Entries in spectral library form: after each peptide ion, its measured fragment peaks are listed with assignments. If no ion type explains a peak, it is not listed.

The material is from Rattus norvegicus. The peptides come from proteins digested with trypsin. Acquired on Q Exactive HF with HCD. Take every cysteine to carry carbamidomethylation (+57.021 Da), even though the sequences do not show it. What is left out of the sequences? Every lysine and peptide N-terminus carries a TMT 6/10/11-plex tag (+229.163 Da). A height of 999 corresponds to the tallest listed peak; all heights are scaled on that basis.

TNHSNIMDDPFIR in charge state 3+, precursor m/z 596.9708
110.072	504	immonium H
120.081	83	immonium F
158.093	53	y1-NH3
175.119	430	y1
202.083	67	internal-SN
230.171	270	cleaved tag
245.128	52	internal-PF
271.176	47	y2-NH3
291.664	228	b3 2+
326.174	139	b4-H2O 2+
331.218	54	b1
335.179	213	b4 2+
383.196	311	b5-H2O 2+
392.201	400	b5 2+
445.262	282	b2
448.743	128	b6 2+
532.325	999	y4
582.319	160	b3
647.350	113	y5
669.351	53	b4
762.380	141	y6
893.418	226	y7
1006.501	74	y8
1120.546	74	y9
Confidence: high, 99%

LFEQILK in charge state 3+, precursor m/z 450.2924
101.072	175	immonium Q
102.056	124	immonium E
120.081	230	immonium F
230.171	176	cleaved tag
245.184	30	y2 2+
277.117	21	internal-FE
315.261	41	a1
343.255	201	b1
376.276	907	y1
462.330	29	a2
472.317	18	b2-H2O
489.361	999	y2
490.326	262	b2
591.370	53	a3
602.445	170	y3
619.367	441	b3
719.431	102	a4
729.418	23	b4-H2O
747.426	541	b4
843.490	20	b5-NH3
860.506	43	b5
Confidence: fairly high, 95%

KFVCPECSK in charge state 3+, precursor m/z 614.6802
120.081	145	immonium F
133.043	90	immonium C(cam)
230.171	999	cleaved tag
367.753	314	b2 2+
376.276	956	y1
417.286	663	b3 2+
425.220	283	y5 2+
463.310	317	y2
497.302	756	b4 2+
505.239	176	y6 2+
608.675	219	prec-H2O 3+
610.355	234	b6 2+
623.338	474	y3
690.366	101	b7 2+
734.500	126	b2
752.384	209	y4
833.568	194	b3
849.435	857	y5
993.580	149	b4
1009.459	340	y6
Confidence: high, 99%

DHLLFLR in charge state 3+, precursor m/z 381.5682
110.072	240	immonium H
112.087	26	immonium R-NH3
120.081	117	immonium F
158.093	70	y1-NH3
175.119	348	y1
199.181	84	internal-LL-CO
227.176	21	internal-LL
230.171	67	cleaved tag
232.627	30	b2-H2O 2+
233.165	121	internal-LF-CO
241.632	219	b2 2+
261.160	103	internal-LF
271.176	116	y2-NH3
288.203	106	y2
298.175	35	b3 2+
345.198	435	b1
354.715	13	b4 2+
418.246	65	y3-NH3
435.273	572	y3
454.263	231	a2
464.246	86	b2-H2O
482.257	999	b2
548.356	665	y4
567.345	31	a3
595.340	120	b3
661.442	108	y5
Confidence: high, 99%